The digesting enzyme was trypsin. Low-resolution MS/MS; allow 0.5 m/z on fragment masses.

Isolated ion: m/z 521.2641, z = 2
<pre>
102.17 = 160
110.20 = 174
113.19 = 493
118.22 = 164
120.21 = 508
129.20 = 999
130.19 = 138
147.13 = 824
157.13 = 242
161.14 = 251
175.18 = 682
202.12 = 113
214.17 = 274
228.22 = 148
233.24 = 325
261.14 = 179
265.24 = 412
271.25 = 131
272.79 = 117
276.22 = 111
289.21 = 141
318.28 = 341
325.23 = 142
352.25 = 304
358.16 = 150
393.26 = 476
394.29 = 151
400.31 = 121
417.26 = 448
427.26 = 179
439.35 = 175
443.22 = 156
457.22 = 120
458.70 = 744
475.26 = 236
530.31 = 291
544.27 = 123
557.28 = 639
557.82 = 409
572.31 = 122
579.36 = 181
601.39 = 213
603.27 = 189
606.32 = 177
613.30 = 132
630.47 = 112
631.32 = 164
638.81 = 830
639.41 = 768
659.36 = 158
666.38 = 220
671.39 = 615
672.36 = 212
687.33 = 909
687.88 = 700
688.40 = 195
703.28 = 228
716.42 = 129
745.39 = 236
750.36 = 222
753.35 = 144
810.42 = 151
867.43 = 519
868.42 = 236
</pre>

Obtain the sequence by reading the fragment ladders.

In neutral form, the 2+ precursor at m/z 521.2641 has a mass of 1040.514 Da.

Take water plus a proton (19.018) as the start and read the y series from the C-terminus:
y1 118.22: +99.20 = V
y2 265.24: +147.02 = F
y3 393.26: +128.02 = K/Q
y? 579.36: +186.10 = a gap that may be W, or A + D, or E + G, or S + V (this step gives no order)
y? 666.38: +87.02 = S
y? 753.35: +86.97 = S
y? 810.42: +57.07 = G
y? 867.43: +57.01 = G
Remaining mass between the last y ion and MH+: 174.09 = a mass that would fit S + S

Beginning at a proton (1.007), read the b ions from the N-terminus:
b2 175.18: +174.17 = a mass that would fit S + S
b? 289.21: +114.03 = a mass that would fit N, or G + G

What the steps support is <gap 174.17>GGSS<gap 186.10>(K/Q)FV; they leave the rest open.

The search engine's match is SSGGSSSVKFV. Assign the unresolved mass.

SS weighs 174.064, for the gap of 174.17.
SV weighs 186.100, for the gap of 186.10.
The peptide's calculated mass is 1040.514 Da.

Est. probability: 0.99
Fragment assignments: 118.22 y1+, 120.21 imm(F), 147.13 a2+, 157.13 b2-H2O+, 175.18 b2+, 214.17 b3-H2O+, 261.14 a4+, 265.24 y2+, 271.25 b4-H2O+, 289.21 b4+, 358.16 b5-H2O+, 393.26 y3+, 394.29 y3+ M+1, 475.26 y4-NH3+, 579.36 y5+, 631.32 b8-H2O+, 666.38 y6+, 753.35 y7+, 810.42 y8+, 867.43 y9+, 868.42 y9+ M+1